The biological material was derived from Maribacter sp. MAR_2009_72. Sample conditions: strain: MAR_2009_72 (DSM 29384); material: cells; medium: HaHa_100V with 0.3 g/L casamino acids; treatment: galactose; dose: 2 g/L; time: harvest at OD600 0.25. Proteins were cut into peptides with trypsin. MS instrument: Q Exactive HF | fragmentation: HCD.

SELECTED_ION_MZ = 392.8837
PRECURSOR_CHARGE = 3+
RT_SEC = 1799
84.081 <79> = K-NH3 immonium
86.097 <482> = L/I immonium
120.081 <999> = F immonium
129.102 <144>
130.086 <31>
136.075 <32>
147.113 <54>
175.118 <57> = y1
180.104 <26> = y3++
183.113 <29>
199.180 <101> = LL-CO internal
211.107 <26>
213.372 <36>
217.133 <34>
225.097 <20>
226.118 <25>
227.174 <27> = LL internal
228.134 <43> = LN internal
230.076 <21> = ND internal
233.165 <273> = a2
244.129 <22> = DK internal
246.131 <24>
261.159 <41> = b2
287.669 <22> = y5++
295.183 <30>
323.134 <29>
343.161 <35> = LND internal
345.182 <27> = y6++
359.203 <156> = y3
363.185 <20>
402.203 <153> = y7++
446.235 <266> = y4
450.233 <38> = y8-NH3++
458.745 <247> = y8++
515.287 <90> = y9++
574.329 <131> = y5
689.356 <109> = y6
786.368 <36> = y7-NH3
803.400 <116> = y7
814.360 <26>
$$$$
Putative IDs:
1. FLLNDKSPSR, very strong
Modifications: none | Calculated mass: 1175.6299 Da | Precursor error: -0.5 ppm | Explained intensity: 87% | Backbone bonds with an ion: 8 of 9 | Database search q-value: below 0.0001 | Measured neutral mass: 1175.629 Da | Residues whose order the peaks leave open: P8-S9